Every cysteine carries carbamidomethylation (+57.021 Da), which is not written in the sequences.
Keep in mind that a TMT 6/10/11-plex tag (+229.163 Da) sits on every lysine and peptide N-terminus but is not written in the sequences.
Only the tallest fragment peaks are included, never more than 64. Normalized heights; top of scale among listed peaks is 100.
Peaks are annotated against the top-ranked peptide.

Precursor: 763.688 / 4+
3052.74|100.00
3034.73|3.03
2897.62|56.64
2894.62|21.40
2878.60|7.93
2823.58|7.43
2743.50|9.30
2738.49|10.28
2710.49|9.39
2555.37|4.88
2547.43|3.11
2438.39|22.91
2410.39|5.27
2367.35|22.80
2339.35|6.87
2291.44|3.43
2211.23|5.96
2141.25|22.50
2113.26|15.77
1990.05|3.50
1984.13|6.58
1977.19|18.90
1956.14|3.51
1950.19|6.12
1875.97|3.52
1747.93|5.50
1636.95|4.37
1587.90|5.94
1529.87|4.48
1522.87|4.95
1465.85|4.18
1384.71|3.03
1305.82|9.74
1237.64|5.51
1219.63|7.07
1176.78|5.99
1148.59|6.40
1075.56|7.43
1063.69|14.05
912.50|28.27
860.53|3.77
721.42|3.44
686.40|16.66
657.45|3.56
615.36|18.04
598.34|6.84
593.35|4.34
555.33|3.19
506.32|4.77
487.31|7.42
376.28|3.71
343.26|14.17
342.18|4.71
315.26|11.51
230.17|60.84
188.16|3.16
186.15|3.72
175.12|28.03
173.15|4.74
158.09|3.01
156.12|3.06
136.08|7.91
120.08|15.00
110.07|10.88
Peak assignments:
175.12,y1 +R
615.36,y5
686.40,y6 +A
912.50,y8 +PE
1075.56,y9 +Y
1529.87,y11 +PK
1875.97,y14 +ECG
343.26,b1 +I
506.32,b2 +Y
593.35,b3 +S
1063.69,b5 +LK
1176.78,b6 +I
1305.82,b7 +E
1465.85,b8 +C
1522.87,b9 +G
1977.19,b11 +PK
158.09,y1-NH3
598.34,y5-NH3
315.26,a1
342.18,PPF internal
120.08,imm. F
136.08,imm. Y
230.17,cleaved tag
Candidate: IYSLKIECGPKYPEAPPFVR (very strong, 99%)
Formula: C135[13C]12H230N29[15N]3O35S | Explained intensity: 40% | Bonds covered: 13 of 19 | Order taken from the database: L4-K5, P10-K11, P13-E14, P16-V19

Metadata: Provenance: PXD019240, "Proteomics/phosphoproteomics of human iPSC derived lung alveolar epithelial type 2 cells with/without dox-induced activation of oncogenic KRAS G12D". Sample from Homo sapiens. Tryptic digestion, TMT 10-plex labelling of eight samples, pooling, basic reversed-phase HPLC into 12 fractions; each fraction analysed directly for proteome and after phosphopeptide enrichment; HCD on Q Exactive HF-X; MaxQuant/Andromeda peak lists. Sample details: strain: iPSC line with NKX2-1 GFP and SFTPC tdTomato reporters; material: iPSC-derived alveolar epithelial type 2 cells; genotype: doxycycline-inducible KRAS G12D in AAVS1; extract: whole proteome; tmt mix: doxycycline vs vehicle. Protein digestion was performed with trypsin. Note that the instrument was Q Exactive HF-X. Charge deconvolution was applied to those fragments whose charge was readable.